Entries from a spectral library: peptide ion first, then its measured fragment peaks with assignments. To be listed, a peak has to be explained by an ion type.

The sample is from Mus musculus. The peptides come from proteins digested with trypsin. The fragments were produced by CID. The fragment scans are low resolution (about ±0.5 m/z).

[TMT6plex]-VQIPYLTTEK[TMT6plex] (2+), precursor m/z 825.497
376.2|103 y1
457.3|406 b2
542.5|217 a3
570.3|408 b3
707.2|104 y4
816.5|902 p-H2O++
1080.6|1000 y7
1193.5|114 y8
1274.6|124 b9
1321.6|134 y9
Reliability: good

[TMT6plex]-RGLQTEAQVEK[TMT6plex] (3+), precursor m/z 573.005
376.1|236 y1
448.8|45 b6-H2O++
457.7|497 b6++
493.2|227 b7++
505.3|568 y2
557.4|1000 b8++
567.0|646 p-H2O+++
604.2|391 y3
606.7|452 b9++
671.3|268 b10++
715.2|48 y4-NH3
732.4|123 y4
803.3|194 y5
985.4|68 b7
1113.4|53 b8
Reliability: firm

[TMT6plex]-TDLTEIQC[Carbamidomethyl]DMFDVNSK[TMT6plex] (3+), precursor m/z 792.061
376.2|323 y1
463.2|277 y2
559.1|236 b3
560.2|276 y3-NH3
577.2|703 y3
578.4|79 y3 iso1
595.7|96 b8++
653.3|562 b9++
659.2|124 y4-NH3
660.1|130 b4
676.1|193 y4
718.8|394 b10++
736.7|81 y10++
771.2|88 b5-H2O
773.2|94 y5-H2O
774.3|279 y5-NH3
783.2|106 b11-H2O++
785.9|132 p-H2O+++
849.8|402 b12++
858.1|82 y12++
899.4|1000 b13++
902.3|410 b6
903.4|88 b6 iso1
921.3|67 y6-NH3
938.3|125 y6
999.9|916 b15++
1030.3|196 b7
1031.2|77 b7 iso1
1305.4|78 b9
1436.4|85 b10
Reliability: firm

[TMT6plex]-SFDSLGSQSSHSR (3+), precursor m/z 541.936
262.1|70 y2
381.1|66 y3-H2O
394.7|119 y7++
399.0|91 y3
414.2|70 y8-H2O++
418.7|128 b6++
423.2|232 y8++
462.2|119 b7++
464.3|73 b2
523.3|189 y10++
535.9|1000 p-H2O+++
573.3|448 y5
579.1|146 b3
648.1|96 b4-H2O
666.1|287 b4
681.8|83 b11++
701.2|134 y6
725.2|77 b12++
779.2|243 b5
788.1|79 y7
836.2|159 b6
845.3|210 y8
923.2|71 b7
Reliability: firm

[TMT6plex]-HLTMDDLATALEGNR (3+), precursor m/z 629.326
272.1|41 y2-NH3
346.2|260 y3
471.7|128 b6++
475.1|288 y4
476.2|45 y4 iso1
528.2|317 b7++
563.8|639 b8++
571.2|55 y5-NH3
588.2|361 y5
589.1|74 y5 iso1
605.3|352 b9-H2O++
614.2|408 b9++
623.3|1000 p-H2O+++
640.8|657 b10-H2O++
649.8|263 b10++
659.2|177 y6
706.3|486 b11++
760.2|228 y7 or y14++
770.8|807 b12++
799.5|160 b13++
831.2|149 y8
856.2|41 b14++
Reliability: firm

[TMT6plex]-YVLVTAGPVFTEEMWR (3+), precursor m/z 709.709
361.1|616 y2
588.8|312 y9-H2O++
597.6|716 y9++
621.0|326 y4
626.1|377 y10++
639.1|1000 b10++
652.7|307 y11-H2O++
689.4|793 b11++
750.1|355 y5
818.6|714 y14++ or b13++
851.2|398 y6
876.4|583 b6
883.9|651 b14++
933.4|721 b7
977.3|678 b15++
998.2|315 y7
Reliability: firm